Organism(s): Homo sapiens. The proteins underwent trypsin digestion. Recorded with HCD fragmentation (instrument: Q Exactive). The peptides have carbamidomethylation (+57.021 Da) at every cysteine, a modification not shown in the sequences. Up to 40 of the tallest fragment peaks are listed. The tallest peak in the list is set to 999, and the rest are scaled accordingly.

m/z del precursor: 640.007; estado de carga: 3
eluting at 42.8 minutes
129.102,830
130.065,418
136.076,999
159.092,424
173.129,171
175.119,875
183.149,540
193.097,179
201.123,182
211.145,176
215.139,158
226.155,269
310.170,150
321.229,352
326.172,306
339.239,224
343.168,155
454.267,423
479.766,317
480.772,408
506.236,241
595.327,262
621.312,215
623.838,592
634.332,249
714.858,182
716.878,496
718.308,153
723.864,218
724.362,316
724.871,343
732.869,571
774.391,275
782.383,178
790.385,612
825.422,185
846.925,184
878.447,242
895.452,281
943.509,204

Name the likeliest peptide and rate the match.
  KPIDW(+31.99)GAASPAVQSFRR (fairly high, 90%)

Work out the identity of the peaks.
175.119 (y(1) +R), 480.772 (y(8) 2+), 595.327 (y(11) 2+ +AAS), 623.838 (y(12) 2+ +G), 732.869 (y(13) 2+ +W(+31.99)), 790.385 (y(14) 2+ +D), 846.925 (y(15) 2+ +I), 895.452 (y(16) 2+ +P), 226.155 (b(2) +KP), 339.239 (b(3) +I), 454.267 (b(4) +D), 943.509 (y(8)-NH3), 723.864 (y(13)-H2O 2+), 724.362 (y(13)-NH3 2+), 321.229 (b(3)-H2O), 782.383 (b(7)-H2O), 634.332 (p-NH3 3+), 183.149 (internal-PI-CO), 211.145 (internal-PI), 326.172 (internal-PID), 159.092 (immonium W)

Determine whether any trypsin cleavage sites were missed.
The enzyme failed to cut after R16, giving a count of 1.

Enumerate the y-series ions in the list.
y1, y8, y11, y12, y13, y14, y15 and y16.

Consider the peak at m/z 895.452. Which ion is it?
The signal at m/z 895.452 is annotated y(16) 2+: the last 16 residues (PIDWGAASPAVQSFRR), charge 2+.